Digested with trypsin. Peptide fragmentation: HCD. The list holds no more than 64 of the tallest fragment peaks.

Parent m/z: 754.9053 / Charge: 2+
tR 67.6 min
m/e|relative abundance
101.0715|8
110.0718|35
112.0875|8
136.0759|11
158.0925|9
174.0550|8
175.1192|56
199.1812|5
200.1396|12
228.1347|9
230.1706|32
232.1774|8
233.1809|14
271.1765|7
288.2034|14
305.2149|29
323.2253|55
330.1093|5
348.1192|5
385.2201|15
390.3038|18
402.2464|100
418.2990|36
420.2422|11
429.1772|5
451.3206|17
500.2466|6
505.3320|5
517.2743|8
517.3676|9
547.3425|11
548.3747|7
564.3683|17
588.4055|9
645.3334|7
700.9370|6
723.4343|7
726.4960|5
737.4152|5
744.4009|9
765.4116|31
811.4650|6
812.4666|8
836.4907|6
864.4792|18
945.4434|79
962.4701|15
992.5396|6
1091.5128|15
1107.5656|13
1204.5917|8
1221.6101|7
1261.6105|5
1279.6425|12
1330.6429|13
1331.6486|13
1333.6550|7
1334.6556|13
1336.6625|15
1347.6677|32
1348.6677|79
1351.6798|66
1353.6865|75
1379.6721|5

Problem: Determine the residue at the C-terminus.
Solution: Arginine, i.e. R.

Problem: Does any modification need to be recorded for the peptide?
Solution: Yes, it is modified: a TMTpro tag on the N-terminus and dioxidation on W3.

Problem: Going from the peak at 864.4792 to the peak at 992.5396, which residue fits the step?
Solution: Subtraction gives 128.0604, which matches the residue mass of glutamine (Q) (128.0586).

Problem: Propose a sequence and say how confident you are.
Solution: (+304.21)-LEW(+31.99)VQDNIR (90%)

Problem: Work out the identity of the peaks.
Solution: 101.0715 (imm(Q)), 112.0875 (imm(R-NH3)), 158.0925 (y(1)-NH3), 175.1192 (y(1)), 200.1396 (internal VQ-CO), 228.1347 (internal VQ), 271.1765 (y(2)-NH3), 288.2034 (y(2)), 305.2149 (intact tag), 330.1093 (internal EW(+31.99)-H2O), 348.1192 (internal EW(+31.99)), 385.2201 (y(3)-NH3), 390.3038 (a(1)), 402.2464 (y(3)), 418.2990 (b(1)), 500.2466 (y(4)-NH3), 517.2743 (y(4)), 547.3425 (b(2)), 645.3334 (y(5)), 737.4152 (a(3)), 744.4009 (y(6)), 765.4116 (b(3)), 836.4907 (a(4)), 864.4792 (b(4)), 945.4434 (y(7)-NH3), 962.4701 (y(7)), 992.5396 (b(5)), 1091.5128 (y(8)), 1107.5656 (b(6)), 1204.5917 (b(7)-NH3), 1221.6101 (b(7))

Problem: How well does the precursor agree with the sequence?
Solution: The deviation from the calculated m/z of 754.9050 is +0.3 ppm.

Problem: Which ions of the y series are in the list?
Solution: y1, y2, y3, y4, y5, y6, y7 and y8.